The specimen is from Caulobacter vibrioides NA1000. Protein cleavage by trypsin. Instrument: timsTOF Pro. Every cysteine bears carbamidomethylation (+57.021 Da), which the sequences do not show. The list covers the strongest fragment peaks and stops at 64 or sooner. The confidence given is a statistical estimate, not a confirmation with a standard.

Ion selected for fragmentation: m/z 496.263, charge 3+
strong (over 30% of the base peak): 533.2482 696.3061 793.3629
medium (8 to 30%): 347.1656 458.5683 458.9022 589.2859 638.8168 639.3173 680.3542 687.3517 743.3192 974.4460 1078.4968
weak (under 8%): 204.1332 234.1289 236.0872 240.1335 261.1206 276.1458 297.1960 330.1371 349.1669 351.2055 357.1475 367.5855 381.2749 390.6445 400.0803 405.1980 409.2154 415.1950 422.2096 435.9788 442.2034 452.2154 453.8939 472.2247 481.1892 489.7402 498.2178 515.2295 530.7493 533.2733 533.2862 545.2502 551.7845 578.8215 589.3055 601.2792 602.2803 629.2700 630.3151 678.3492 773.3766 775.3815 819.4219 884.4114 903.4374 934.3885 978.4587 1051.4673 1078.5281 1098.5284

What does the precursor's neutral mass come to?
1485.767 Da, where the mass equals 3 times (m/z − 1.00728).

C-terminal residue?
Lysine, i.e. K.

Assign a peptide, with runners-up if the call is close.
#1 LPVVTCHFKEEK | 0.99

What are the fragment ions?
405.1980: y3, 409.2154: y6^2, 458.5683: y11^3, 458.9022: y11^3 13C, 530.7493: y8-H2O^2, 533.2862: y4, 589.2859: y9^2, 630.3151: y10-NH3^2, 638.8168: y10^2, 639.3173: y10^2 13C, 678.3492: y11-H2O^2, 680.3542: y5, 687.3517: y11^2, 1078.4968: y8